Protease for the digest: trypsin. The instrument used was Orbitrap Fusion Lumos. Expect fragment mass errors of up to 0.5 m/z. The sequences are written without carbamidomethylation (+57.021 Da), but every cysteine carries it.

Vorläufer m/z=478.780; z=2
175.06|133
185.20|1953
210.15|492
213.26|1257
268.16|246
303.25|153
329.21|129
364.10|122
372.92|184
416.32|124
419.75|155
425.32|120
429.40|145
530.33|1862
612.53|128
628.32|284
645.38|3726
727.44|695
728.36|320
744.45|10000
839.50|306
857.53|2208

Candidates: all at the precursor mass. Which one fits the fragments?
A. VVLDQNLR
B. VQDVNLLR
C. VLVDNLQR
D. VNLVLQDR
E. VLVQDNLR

Option C: VLVDNLQR. Matched fragment ions of the b and y series: 5 for A, 3 for B, 10 for C, 3 for D and 7 for E.

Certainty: very strong
What each peak is: [(303.25, "y2"), (416.32, "y3"), (530.33, "y4"), (645.38, "y5"), (744.45, "y6"), (857.53, "y7"), (213.26, "b2"), (628.32, "y5-NH3"), (727.44, "y6-NH3"), (839.50, "y7-H2O"), (185.20, "a2"), (728.36, "y6-NH3 isotope")]